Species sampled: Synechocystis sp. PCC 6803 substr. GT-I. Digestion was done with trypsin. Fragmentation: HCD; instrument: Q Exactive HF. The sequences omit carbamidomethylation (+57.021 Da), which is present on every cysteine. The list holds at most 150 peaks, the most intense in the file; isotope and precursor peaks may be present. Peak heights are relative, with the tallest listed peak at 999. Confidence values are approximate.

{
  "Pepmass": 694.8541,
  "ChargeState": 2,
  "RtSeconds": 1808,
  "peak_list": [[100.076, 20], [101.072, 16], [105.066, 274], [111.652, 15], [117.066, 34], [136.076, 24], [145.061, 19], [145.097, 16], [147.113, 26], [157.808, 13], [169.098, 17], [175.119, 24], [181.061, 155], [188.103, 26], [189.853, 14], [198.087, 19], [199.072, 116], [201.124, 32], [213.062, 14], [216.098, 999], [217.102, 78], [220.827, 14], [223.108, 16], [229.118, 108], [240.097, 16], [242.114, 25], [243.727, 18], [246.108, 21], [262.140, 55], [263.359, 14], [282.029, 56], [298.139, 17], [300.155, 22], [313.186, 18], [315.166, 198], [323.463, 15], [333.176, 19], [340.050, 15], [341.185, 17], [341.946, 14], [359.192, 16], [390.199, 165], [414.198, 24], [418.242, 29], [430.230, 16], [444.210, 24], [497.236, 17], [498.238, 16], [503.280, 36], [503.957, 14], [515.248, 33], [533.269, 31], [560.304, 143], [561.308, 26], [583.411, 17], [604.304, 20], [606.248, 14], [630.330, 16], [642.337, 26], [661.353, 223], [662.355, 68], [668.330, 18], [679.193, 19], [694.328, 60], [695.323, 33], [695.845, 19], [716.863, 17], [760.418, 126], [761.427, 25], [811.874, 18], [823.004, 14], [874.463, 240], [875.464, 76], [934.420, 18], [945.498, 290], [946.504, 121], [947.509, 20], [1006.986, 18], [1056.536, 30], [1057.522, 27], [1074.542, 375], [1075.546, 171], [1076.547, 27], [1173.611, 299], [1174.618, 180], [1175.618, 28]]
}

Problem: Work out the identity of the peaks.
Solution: 147.113 -> y1 +K; 262.140 -> y2 +D; 333.176 -> y3 +A; 390.199 -> y4 +G; 503.280 -> y5 +L; 560.304 -> y6 +G; 661.353 -> y7 +T; 760.418 -> y8 +V; 874.463 -> y9 +N; 945.498 -> y10 +A; 1074.542 -> y11 +E; 1173.611 -> y12 +V; 216.098 -> b2 +SQ; 315.166 -> b3 +V; 444.210 -> b4 +E; 515.248 -> b5 +A; 1056.536 -> b11; 1057.522 -> y11-17; 642.337 -> y13-18^2; 198.087 -> b2-18; 199.072 -> b2-17; 298.139 -> b3-17; 497.236 -> b5-18; 188.103 -> a2; 201.124 -> int(VT); 229.118 -> int(VE); 300.155 -> int(VEA); 414.198 -> int(VEAN); 101.072 -> immonium Q; 217.102 -> b2+i; 561.308 -> y6+i; 662.355 -> y7+i; 761.427 -> y8+i; 875.464 -> y9+i; 946.504 -> y10+i; 947.509 -> y10+2i; 1075.546 -> y11+i; 1076.547 -> y11+2i; 1174.618 -> y12+i; 1175.618 -> y12+2i

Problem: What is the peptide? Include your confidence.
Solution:
1. SQVEANVTGLGADK (99%)

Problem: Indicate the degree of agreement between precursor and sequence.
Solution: Calculated m/z 694.8544 implies an error of -0.5 ppm.

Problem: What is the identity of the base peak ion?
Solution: m/z 216.098 represents b2, namely the first 2 residues (SQ), charge 1+.